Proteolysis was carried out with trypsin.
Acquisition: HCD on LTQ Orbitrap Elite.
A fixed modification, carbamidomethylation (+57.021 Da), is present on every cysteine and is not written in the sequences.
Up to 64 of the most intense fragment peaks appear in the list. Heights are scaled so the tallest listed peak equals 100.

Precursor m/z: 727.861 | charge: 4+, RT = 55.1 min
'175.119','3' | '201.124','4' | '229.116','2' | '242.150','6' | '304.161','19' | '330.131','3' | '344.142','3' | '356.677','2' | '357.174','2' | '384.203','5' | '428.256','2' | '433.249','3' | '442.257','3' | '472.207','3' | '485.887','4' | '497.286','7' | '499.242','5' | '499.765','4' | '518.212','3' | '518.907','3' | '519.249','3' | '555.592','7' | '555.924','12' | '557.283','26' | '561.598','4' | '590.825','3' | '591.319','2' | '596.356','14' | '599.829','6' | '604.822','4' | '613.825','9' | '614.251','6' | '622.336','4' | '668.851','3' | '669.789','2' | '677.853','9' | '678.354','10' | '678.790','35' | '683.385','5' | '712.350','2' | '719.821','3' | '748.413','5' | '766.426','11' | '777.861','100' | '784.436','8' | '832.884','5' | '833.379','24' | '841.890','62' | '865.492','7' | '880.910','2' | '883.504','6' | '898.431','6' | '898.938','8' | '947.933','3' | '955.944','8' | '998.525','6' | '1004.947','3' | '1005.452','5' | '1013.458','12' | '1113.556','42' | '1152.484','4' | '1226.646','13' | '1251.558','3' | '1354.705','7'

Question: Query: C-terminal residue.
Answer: R (arginine).

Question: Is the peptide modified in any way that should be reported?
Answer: No, none to report.

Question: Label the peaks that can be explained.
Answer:
y1: 175.119
y2: 304.161
y5: 712.350
y5^2+: 356.677
y8^2+: 499.242
y11^2+: 678.790
y12^3+: 485.887
y13^2+: 777.861
y13^3+: 518.907
y14^2+: 841.890
y14^3+: 561.598
y15^2+: 898.431
y16^2+: 955.944
y17^2+: 1013.458
b3: 384.203
b4: 497.286
b5: 596.356
b6: 683.385
b7: 784.436
b8: 883.504
b8^2+: 442.257
b9: 998.525
b9^2+: 499.765
b10: 1113.556
b10^2+: 557.283
b11: 1226.646
b11^2+: 613.825
b12: 1354.705
b12^2+: 677.853
y11-H2O^2+: 669.789
y12-NH3^2+: 719.821
y14-H2O^2+: 832.884
y14-NH3^2+: 833.379
y17-NH3^2+: 1004.947
b7-H2O: 766.426
b8-H2O: 865.492
b8-H2O^2+: 433.249
b11-H2O^2+: 604.822
b12-H2O^2+: 668.851
internal TV: 201.124
internal DL: 229.116
internal LQ: 242.150
internal VDD: 330.131
internal DDL: 344.142
internal DLQ: 357.174
internal DDLQ: 472.207
b12^2+ isotope: 678.354
y15^2+ isotope: 898.938
y17-NH3^2+ isotope: 1005.452

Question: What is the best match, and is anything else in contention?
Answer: FVHLVSTVDDLQVVEDDAVDRHDER (prob. 0.90)

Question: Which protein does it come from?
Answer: Elongator complex protein 1 (elp1, O59704), residues 613 to 637.

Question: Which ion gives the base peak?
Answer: At m/z 777.861: y13^2+, corresponding to the last 13 residues (VVEDDAVDRHDER), charge 2+.

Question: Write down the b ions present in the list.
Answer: b3, b4, b5, b6, b7, b8, b9, b10, b11 and b12.

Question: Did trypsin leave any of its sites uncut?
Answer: 1, namely after R21.